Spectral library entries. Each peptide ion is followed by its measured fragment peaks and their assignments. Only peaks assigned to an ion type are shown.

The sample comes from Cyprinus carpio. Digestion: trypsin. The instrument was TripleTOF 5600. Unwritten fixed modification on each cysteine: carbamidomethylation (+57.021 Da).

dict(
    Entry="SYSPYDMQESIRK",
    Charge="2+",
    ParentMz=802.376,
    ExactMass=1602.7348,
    masses=np.array([136.073, 223.108, 303.220, 348.156, 376.151, 503.332, 585.289, 632.372, 633.808, 668.316, 677.329, 760.438, 989.483, 1006.503, 1169.545, 1248.602, 1266.615, 1353.655]),
    heights=np.array([12, 49, 12, 12, 31, 37, 16, 25, 71, 20, 59, 36, 20, 57, 54, 12, 100, 44]),
    ion=["imm Y", "a2", "y2", "int YSP", "int PYD", "y4", "y9^2+", "y5", "y10^2+", "y11-H2O^2+", "y11^2+", "y6", "y8-NH3", "y8", "y9", "y10-H2O", "y10", "y11"]
)
Chance of being right: 0.99